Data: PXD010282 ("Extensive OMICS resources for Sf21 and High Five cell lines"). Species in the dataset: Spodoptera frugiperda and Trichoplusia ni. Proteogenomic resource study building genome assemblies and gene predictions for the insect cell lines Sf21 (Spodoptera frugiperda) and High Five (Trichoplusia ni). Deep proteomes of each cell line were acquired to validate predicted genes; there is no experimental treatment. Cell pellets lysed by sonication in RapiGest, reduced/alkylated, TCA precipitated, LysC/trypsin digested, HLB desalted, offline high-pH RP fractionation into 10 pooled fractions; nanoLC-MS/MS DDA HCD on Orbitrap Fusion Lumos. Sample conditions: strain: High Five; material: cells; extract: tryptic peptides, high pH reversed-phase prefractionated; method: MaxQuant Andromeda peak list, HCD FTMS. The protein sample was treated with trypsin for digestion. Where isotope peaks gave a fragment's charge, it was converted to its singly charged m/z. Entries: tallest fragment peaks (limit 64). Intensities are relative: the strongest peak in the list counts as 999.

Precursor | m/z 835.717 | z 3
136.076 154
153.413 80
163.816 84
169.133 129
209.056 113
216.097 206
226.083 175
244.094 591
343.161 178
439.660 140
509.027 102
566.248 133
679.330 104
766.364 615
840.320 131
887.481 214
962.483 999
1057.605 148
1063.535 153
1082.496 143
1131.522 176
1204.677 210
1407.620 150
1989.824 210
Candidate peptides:
1. NEVTLEFHQNDDTPVSLMEMR (0.90)
Monoisotopic mass: 2504.1312 Da | Observed mass: 2504.129 Da
Peak annotations:
216.097: a2
226.083: b2-H2O
244.094: b2
343.161: b3
566.248: y4
679.330: y5
766.364: y6
962.483: y8
1063.535: y9
1131.522: y19²⁺
1407.620: y12